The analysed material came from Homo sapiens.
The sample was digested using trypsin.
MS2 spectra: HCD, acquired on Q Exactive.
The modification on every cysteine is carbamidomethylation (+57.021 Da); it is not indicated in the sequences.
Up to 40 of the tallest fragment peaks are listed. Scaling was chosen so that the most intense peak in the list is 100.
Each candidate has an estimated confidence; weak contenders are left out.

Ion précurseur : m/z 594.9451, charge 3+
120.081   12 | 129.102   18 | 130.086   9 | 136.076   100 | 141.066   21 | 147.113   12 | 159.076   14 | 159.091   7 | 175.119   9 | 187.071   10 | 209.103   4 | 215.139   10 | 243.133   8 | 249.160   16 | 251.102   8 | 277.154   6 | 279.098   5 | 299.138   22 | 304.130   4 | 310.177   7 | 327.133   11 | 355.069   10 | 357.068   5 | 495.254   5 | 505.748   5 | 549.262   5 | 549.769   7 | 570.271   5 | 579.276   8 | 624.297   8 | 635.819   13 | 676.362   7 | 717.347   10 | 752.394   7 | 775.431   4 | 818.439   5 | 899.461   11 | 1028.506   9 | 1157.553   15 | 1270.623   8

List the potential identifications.
1) ADYYLEEFKENAYK 99%

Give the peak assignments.
imm(F) 120.081; y1-H2O 129.102; y1-NH3 130.086; imm(Y) 136.076; y1 147.113; a2 159.076; b2 187.071; internal LE-CO 215.139; internal LE 243.133; internal YL-CO 249.160; internal DY-CO 251.102; internal YL 277.154; internal DY 279.098; internal YY-CO 299.138; y2 310.177; internal YY 327.133; y4 495.254; y8-H2O^2 505.748; y9-H2O^2 570.271; y9^2 579.276; y5 624.297; y10^2 635.819; y11^2 717.347; y6 752.394; y7 899.461; y8 1028.506; y9 1157.553; y10 1270.623

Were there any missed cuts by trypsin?
Number missed: 1, directly after K9.